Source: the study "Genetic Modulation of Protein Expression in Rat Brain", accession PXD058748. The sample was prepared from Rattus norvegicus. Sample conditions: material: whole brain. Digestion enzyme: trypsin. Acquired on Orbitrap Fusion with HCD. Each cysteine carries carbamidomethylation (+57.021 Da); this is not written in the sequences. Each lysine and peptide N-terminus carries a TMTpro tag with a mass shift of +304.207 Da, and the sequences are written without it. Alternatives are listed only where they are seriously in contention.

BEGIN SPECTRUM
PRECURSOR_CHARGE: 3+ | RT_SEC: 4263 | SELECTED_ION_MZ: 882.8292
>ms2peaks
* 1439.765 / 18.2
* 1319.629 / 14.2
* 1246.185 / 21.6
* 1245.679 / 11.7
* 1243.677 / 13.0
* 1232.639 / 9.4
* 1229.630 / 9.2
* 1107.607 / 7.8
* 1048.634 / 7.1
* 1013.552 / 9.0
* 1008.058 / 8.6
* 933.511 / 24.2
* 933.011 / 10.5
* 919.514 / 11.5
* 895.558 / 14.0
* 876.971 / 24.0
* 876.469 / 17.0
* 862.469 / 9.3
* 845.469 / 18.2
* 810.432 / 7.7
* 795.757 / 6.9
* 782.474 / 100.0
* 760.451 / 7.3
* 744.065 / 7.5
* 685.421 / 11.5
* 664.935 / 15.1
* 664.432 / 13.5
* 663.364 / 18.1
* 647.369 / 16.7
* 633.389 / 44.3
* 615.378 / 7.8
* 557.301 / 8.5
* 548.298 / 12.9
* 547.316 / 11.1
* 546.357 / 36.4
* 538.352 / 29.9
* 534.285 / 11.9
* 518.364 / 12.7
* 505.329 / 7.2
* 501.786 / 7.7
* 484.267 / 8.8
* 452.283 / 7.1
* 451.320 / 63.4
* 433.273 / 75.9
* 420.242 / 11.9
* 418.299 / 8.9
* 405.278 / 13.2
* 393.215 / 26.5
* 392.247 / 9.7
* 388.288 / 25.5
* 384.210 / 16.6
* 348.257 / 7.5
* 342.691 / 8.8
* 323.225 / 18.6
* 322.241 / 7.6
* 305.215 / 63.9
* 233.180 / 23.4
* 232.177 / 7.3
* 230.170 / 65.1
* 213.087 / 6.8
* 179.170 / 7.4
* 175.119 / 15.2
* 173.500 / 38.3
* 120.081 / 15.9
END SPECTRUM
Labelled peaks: 120.081 = Imm-F, 213.087 = PD internal, 305.215 = intact tag, 405.278 = a1, 433.273 = b1, 451.320 = y1, 518.364 = a2, 538.352 = y2, 546.357 = b2, 615.378 = b3-H2O, 633.389 = b3, 664.432 = y6++, 664.935 = y6++ isotope, 685.421 = y3, 782.474 = y4, 845.469 = b5, 876.469 = b10++, 876.971 = b10++ isotope, 895.558 = y5, 933.011 = b11++, 1107.607 = y14++, 1319.629 = b9
Proposed sequence: QLSPDTEEDKLPFSK
Assignment confidence: 99%
Mods: only the fixed ones
Formula: C100[13C]21H195N21[15N]6O37
Mass error: -2.9 ppm
Intensity explained: 51%
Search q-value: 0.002
Observed mass: 2645.466 Da